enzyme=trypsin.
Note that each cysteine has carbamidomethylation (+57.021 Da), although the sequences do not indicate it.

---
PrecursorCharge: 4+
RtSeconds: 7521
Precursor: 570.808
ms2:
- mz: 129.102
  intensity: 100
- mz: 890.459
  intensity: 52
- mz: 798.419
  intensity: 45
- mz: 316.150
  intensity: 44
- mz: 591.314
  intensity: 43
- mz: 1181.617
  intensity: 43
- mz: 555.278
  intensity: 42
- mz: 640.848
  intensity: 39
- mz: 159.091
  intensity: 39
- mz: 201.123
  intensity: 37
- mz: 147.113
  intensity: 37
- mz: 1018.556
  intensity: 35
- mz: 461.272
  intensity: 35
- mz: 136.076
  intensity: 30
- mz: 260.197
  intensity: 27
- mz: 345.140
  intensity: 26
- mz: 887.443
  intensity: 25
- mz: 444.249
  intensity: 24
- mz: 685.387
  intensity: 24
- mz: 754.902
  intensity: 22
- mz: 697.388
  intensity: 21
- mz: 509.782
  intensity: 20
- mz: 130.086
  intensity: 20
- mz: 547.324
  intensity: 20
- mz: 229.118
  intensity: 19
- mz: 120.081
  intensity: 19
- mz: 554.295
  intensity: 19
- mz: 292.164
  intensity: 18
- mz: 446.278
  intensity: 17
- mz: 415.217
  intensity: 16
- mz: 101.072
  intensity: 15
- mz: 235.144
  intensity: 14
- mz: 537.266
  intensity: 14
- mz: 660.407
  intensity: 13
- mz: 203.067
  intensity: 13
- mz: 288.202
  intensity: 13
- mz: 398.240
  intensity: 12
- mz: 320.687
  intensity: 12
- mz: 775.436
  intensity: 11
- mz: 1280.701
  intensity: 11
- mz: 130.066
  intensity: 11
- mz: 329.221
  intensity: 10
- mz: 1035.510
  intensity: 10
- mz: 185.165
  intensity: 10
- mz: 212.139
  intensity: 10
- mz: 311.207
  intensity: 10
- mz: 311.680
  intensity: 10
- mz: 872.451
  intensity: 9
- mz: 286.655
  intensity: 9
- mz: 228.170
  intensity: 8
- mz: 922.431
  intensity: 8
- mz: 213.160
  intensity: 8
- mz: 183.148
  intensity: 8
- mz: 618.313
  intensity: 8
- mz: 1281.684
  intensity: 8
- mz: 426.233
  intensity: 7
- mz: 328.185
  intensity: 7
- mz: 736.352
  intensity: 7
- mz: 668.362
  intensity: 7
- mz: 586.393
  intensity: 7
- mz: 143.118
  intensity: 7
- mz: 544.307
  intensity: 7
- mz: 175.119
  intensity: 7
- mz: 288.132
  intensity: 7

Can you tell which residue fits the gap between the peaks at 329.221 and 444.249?
Delta = 115.028; match: aspartate (D) (residue mass 115.027).

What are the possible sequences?
KVTDQISDIVYKDDLTWLK
Match confidence: 0.99

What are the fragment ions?
147.113 [y1], 260.197 [y2], 446.278 [y3], 547.324 [y4], 660.407 [y5], 775.436 [y6], 890.459 [y7], 1018.556 [y8], 509.782 [y8(2+)], 1181.617 [y9], 591.314 [y9(2+)], 640.848 [y10(2+)], 697.388 [y11(2+)], 754.902 [y12(2+)], 798.419 [y13(2+)], 228.170 [b2], 329.221 [b3], 444.249 [b4], 286.655 [b5(2+)], 685.387 [b6], 887.443 [b8], 129.102 [y1-H2O], 130.086 [y1-NH3], 872.451 [y7-H2O], 311.207 [b3-H2O], 426.233 [b4-H2O], 554.295 [b5-H2O], 555.278 [b5-NH3], 668.362 [b6-NH3], 185.165 [int IV-CO], 201.123 [int VT], 203.067 [int SD], 213.160 [int IV], 229.118 [int DI], 288.132 [int TW], 292.164 [int YK], 316.150 [int VTD], 328.185 [int DIV], 345.140 [int TDQ], 415.217 [int SDIV], 101.072 [immonium Q], 136.076 [immonium Y], 159.091 [immonium W]